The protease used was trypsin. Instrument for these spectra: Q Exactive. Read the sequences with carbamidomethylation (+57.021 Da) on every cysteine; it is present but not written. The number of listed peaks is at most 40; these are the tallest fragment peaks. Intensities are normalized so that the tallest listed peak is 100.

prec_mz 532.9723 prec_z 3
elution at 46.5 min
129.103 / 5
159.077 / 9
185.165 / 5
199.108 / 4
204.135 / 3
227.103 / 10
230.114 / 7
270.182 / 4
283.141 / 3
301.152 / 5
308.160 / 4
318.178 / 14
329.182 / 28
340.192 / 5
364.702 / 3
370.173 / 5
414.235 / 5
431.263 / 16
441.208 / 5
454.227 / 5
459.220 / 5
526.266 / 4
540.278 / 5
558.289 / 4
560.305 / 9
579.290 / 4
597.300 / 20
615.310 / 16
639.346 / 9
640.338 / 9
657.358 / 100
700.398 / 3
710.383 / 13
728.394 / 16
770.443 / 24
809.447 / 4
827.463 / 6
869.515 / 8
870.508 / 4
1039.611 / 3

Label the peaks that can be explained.
657.358 y6; 329.182 y6 2+; 770.443 y7; 597.300 b8-H2O; 615.310 b8; 431.263 y4; 728.394 b9; 318.178 y3; 710.383 b9-H2O; 227.103 internal PE; 560.305 y5; 159.077 b2; 639.346 y6-H2O; 640.338 y6-NH3; 869.515 y8; 230.114 b3; 827.463 b10; 441.208 b6-H2O; 459.220 b6; 129.103 y1-H2O; 301.152 b4; 540.278 b7-H2O; 414.235 y4-NH3; 370.173 b5-H2O; 558.289 b7; 199.108 internal PE-CO; 270.182 internal VGL; 809.447 b10-H2O; 283.141 b4-H2O; 700.398 a9; 204.135 y2; 1039.611 y10

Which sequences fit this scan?
TGAASAVGLVLPELNGK (0.99)

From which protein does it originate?
Glyceraldehyde-3-phosphate dehydrogenase (gap, A0AA89CHA6, Burkholderia cepacia), residues 213 to 229; number of other genes with the same peptide: 3.

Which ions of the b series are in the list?
b2, b3, b4, b6, b7, b8, b9 and b10.

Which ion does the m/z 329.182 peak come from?
The annotation at m/z 329.182 is y6 2+, which stands for the last 6 residues (PELNGK), charge 2+.